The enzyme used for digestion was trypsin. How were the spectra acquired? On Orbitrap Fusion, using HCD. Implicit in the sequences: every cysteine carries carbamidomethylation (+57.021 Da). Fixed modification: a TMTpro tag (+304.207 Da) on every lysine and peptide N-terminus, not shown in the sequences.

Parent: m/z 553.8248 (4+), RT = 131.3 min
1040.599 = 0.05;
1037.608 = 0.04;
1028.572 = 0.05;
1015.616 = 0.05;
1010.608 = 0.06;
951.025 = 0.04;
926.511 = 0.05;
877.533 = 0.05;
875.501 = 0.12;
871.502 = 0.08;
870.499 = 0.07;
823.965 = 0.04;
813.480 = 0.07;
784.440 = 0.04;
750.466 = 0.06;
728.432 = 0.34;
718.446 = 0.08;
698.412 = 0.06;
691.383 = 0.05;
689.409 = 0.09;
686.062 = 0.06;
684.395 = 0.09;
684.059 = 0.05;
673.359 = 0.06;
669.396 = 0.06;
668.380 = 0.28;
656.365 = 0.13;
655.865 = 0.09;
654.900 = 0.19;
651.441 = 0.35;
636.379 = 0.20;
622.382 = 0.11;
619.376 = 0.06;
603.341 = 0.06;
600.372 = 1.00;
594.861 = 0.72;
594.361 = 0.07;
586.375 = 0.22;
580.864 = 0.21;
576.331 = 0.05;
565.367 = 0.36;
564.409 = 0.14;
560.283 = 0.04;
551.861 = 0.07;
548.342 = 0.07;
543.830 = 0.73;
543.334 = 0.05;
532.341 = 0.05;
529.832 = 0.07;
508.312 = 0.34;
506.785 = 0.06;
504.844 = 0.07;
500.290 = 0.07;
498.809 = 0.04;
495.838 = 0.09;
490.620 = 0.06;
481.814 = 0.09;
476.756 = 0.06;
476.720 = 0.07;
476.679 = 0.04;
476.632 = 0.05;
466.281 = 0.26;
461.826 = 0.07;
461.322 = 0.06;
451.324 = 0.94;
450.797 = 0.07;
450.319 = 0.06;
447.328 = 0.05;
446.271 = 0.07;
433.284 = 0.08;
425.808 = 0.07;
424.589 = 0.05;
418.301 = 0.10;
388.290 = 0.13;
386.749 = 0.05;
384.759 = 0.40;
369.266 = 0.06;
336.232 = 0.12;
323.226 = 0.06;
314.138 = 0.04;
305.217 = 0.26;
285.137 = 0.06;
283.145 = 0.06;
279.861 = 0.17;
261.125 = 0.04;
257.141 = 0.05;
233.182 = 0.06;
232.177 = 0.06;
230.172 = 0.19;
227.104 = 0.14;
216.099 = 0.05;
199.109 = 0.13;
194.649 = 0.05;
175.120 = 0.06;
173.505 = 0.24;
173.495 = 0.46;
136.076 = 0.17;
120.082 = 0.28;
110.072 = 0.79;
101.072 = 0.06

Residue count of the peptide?
14 amino acid residues.

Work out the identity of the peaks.
305.217 intact tag; 314.138 int(PES); 336.232 b3^2; 384.759 b4^2; 418.301 b1; 433.284 b5^2; 451.324 y1; 481.814 b6^2; 564.409 y2; 594.861 b8^2; 651.441 y3; 668.380 b9^2; 877.533 y5

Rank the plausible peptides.
1. LPRPPPPEM[+15.9949]PESLK (prob. 98%)

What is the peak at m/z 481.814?
That peak, m/z 481.814, is b6^2: the first 6 residues (LPRPPP), charge 2+.

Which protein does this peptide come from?
Solute carrier family 25 member 3 (Slc25a3, Q8VEM8), residues 337 to 350.